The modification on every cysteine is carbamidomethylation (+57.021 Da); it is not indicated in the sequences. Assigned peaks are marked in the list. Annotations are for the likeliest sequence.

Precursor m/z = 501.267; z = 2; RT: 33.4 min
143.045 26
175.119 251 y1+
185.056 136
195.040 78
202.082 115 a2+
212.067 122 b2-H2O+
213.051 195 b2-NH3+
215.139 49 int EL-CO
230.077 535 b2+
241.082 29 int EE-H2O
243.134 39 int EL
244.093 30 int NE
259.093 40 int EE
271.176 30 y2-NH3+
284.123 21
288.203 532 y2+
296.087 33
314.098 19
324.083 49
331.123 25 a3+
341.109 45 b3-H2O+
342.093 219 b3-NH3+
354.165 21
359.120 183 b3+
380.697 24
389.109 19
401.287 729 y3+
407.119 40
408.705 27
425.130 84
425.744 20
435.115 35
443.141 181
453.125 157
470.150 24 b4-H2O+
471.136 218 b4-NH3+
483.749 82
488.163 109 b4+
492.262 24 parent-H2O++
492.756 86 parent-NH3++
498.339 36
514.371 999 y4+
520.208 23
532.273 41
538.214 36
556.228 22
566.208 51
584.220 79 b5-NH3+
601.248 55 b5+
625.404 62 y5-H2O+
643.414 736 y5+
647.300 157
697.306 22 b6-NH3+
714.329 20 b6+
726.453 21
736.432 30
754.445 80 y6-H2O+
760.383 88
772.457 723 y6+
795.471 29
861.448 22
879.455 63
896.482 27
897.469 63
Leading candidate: DNEELILR (prob. 99%)
Elemental formula: C42H72N12O16
Calculated mass: 1000.5189 Da
Intensity explained: 78%
Bond coverage: 6 of 7

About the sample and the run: Experimental condition: run type: standard. Peptide fragmentation: HCD. These are synthetic peptides, not a digest.